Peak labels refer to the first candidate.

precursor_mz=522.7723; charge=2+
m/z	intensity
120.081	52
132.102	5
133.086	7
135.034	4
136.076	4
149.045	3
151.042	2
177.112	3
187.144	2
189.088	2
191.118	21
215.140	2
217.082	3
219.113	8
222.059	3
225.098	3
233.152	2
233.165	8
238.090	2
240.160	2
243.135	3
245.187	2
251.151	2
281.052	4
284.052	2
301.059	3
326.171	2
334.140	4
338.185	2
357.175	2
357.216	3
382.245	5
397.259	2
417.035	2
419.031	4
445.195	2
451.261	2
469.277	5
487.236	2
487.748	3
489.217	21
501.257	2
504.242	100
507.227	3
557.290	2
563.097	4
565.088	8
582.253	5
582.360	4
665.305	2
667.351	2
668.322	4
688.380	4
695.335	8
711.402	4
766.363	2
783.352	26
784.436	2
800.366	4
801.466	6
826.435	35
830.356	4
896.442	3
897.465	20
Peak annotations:
imm. F	120.081
y1	132.102
a2	191.118
b2	219.113
y2	245.187
b3	334.140
internal LSH	338.185
y3	382.245
internal DELS	445.195
y4-H2O	451.261
y4	469.277
y5	582.360
y6	711.402
b7	800.366
y7	826.435
y8	897.465
Rank 1: FADELSHLL
Certainty: almost certain
Other contenders: none
Modified residues: none; Mass error: +1.2 ppm; Matched intensity: 37%; Bonds covered: 8 of 8; Protein match: Zinc finger MYM-type protein 1 (ZMYM1, Q5SVZ6); Location: 842-850; Organism: Homo sapiens; Neutral mass: 1043.530 Da; Order taken from the database: none

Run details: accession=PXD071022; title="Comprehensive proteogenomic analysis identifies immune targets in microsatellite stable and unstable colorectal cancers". Taxon: Homo sapiens. Sample details: material: primary tumor tissue (colon); clinical group: colorectal adenocarcinoma; extract: HLA class I peptides (W6/32 immunoprecipitation). There was no protease digestion in this experiment. Spectra from Orbitrap Ascend.